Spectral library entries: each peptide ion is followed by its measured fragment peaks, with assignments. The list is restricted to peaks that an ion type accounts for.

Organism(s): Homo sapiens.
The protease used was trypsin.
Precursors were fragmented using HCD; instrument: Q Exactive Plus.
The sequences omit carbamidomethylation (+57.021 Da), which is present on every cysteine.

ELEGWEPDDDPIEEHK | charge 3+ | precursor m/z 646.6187
110.072, 109 (imm H)
147.113, 146 (y1)
159.092, 620 (imm W)
187.070, 130 (internal EG)
213.087, 152 (internal PD)
215.139, 804 (a2)
216.113, 137 (internal GW-CO)
225.123, 242 (b2-H2O)
243.134, 172 (b2)
244.108, 353 (internal GW)
284.171, 229 (y2)
316.128, 129 (internal WE)
354.166, 122 (b3-H2O)
355.141, 205 (internal EGW-H2O)
373.150, 126 (internal EGW)
376.701, 138 (y6²⁺)
443.140, 314 (internal PDDD)
542.256, 170 (y4)
597.767, 999 (y10²⁺)
653.285, 458 (y11-H2O²⁺)
655.335, 147 (y5)
752.395, 772 (y6)
867.420, 172 (y7)
982.444, 116 (y8)
1097.479, 139 (y9)
1194.522, 691 (y10)
Estimated confidence: 0.99

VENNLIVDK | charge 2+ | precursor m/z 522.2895
129.102, 999 (y1-H2O)
130.086, 59 (y1-NH3)
147.113, 118 (y1)
201.123, 388 (a2)
229.118, 219 (b2)
244.131, 53 (y2-H2O)
262.140, 88 (y2)
342.177, 110 (internal NNL)
361.209, 155 (y3)
474.291, 115 (y4)
587.379, 73 (y5)
701.421, 58 (y6)
798.439, 55 (y7-NH3)
815.464, 605 (y7)
926.501, 51 (y8-H2O)
927.488, 59 (y8-NH3)
944.505, 221 (y8)
Estimated confidence: 0.99

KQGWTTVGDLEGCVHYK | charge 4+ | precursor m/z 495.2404
110.072, 331 (imm H)
120.081, 457 (b2-H2O²⁺)
129.102, 852 (y1-H2O)
130.086, 225 (y1-NH3)
136.076, 376 (imm Y)
147.113, 411 (y1)
272.126, 244 (internal VGD)
286.139, 209 (internal GDL)
310.176, 287 (y2)
342.678, 217 (b6-H2O²⁺)
447.234, 224 (y3)
503.252, 178 (y8²⁺)
589.266, 492 (y10²⁺)
684.355, 298 (b6-H2O)
702.358, 361 (b6)
763.350, 999 (y6)
892.399, 494 (y7)
Estimated confidence: 0.99

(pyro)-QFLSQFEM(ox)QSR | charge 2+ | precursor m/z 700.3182
120.081, 190 (imm F)
175.119, 269 (y1)
372.192, 385 (b3)
459.226, 215 (b4)
537.245, 214 (y4)
602.288, 180 (y5-CH4SO)
666.286, 509 (y5)
749.361, 432 (y6-CH4SO)
813.354, 999 (y6)
964.452, 163 (y8-CH4SO)
1028.447, 278 (y8)
Estimated confidence: 0.99

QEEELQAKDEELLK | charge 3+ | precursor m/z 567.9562
129.102, 467 (y1-H2O)
130.086, 226 (y1-NH3)
147.113, 395 (y1)
241.082, 304 (b2-NH3)
259.092, 111 (internal EE)
260.197, 83 (y2)
370.125, 89 (b3-NH3)
437.748, 82 (y7²⁺)
473.267, 157 (y8²⁺)
498.184, 89 (b4-H2O)
528.290, 146 (y9-H2O²⁺)
528.785, 238 (y9-NH3²⁺)
537.291, 137 (y9²⁺)
561.952, 999 (precursor-H2O³⁺)
593.837, 297 (y10²⁺)
649.353, 131 (y11-H2O²⁺)
656.288, 90 (b11-H2O²⁺)
658.360, 195 (y11²⁺)
713.334, 83 (b12-NH3²⁺)
713.874, 216 (y12-H2O²⁺)
722.881, 298 (y12²⁺)
739.328, 77 (b6-H2O)
746.392, 211 (y6)
810.365, 87 (b7-H2O)
874.492, 114 (y7)
945.534, 139 (y8)
Estimated confidence: 0.99